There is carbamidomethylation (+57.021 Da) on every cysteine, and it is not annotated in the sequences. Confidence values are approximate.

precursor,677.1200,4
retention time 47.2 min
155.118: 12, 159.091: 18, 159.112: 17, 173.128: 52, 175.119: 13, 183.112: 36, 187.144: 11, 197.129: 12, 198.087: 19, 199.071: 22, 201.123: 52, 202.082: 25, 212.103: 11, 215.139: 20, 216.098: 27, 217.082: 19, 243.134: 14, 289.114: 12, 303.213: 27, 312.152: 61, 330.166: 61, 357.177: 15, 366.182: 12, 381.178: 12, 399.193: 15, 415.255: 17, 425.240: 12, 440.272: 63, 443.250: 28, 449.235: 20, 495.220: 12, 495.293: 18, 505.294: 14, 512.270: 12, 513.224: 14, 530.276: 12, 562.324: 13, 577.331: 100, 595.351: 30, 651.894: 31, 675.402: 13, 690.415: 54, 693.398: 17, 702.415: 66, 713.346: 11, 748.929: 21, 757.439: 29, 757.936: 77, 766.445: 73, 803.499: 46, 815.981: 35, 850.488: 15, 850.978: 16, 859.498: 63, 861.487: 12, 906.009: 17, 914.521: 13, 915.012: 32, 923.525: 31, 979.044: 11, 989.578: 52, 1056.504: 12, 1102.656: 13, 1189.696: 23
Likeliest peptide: LSELSNSQQSVQTLSLWLIHHRK selected as M+1
Conf.: 0.90
Modifications: none
Monoisotopic mass: 2703.4456 Da
Explained intensity: 85%
Bond coverage: 18 of 22
Observed mass: 2704.451 Da (M+1 peak)
Order taken from the database: L1-S2, N6-Q8, R22-K23
Fragment assignments:
y2	303.213
y3	440.272
y4	577.331
y5	690.415
y6	803.499
y7	989.578
y7(2+)	495.293
y8	1102.656
y9	1189.696
y9(2+)	595.351
y10(2+)	651.894
y11(2+)	702.415
y12(2+)	766.445
y13(2+)	815.981
y14(2+)	859.498
y15(2+)	923.525
b2	201.123
b3	330.166
b4	443.250
b5	530.276
y12-H2O(2+)	757.439
y12-NH3(2+)	757.936
y14-H2O(2+)	850.488
y14-NH3(2+)	850.978
y15-H2O(2+)	914.521
y15-NH3(2+)	915.012
y16-NH3(2+)	979.044
b2-H2O	183.112
b3-H2O	312.152
b4-H2O	425.240
b5-H2O	512.270
b7-H2O	713.346
b10-H2O	1056.504
a2	173.128
a4	415.255
int TL-CO	187.144
int TL-H2O	197.129
int SQ-H2O	198.087
int SE-H2O	199.071
int SN	202.082
int TL	215.139
int SQ	216.098
int SE	217.082
int EL	243.134
int SNS	289.114
Imm-W	159.091

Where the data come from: The sample originates from Homo sapiens. Protease for the digest: trypsin. Fragmentation was done with HCD.